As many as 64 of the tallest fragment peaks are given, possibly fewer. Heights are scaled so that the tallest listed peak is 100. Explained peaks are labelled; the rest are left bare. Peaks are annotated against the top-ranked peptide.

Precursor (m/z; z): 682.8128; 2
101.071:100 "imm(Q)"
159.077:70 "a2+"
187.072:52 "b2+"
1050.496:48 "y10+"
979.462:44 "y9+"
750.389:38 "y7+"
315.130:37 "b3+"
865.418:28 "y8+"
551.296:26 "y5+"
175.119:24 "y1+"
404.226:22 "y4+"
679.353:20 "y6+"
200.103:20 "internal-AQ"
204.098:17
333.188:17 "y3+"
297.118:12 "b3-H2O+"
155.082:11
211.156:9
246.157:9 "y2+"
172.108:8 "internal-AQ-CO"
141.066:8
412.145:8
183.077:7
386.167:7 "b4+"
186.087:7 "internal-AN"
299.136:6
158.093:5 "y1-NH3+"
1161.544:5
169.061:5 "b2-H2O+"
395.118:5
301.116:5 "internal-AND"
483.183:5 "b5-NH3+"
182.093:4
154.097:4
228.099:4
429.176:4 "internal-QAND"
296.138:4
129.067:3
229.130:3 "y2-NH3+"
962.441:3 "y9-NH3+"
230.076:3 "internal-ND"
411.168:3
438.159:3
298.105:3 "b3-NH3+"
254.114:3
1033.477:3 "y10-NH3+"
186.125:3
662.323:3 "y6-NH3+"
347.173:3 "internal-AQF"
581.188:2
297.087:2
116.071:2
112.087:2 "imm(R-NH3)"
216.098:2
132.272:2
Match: DAQANDAQFASAR
How sure: confident, 99%
Lower-ranked matches: -
PTMs: none; Molecular formula: C55H85N19O22; Monoisotopic mass: 1363.6117 Da; Error: -0.4 ppm; Matched intensity: 84%; Cleavages seen: 11 of 12; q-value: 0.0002; Protein: Cation/multidrug efflux system outer membrane porin (acrC5, Q0K7R6); Position in protein: 46-58; Organism: Cupriavidus necator

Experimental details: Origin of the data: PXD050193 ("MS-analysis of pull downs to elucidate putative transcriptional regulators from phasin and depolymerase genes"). Sampled organism(s): Cupriavidus necator H16. Sample details: strain: Re2058/pCB113 (derived from H16); material: promoter pull-down eluate from crude protein extract; medium: mineral salts medium with canola oil and urea; treatment: promoter DNA pull-down. Cleaved with trypsin. These spectra were measured on Q Exactive HF. The software merged each recognised isotope cluster into one peak at charge 1.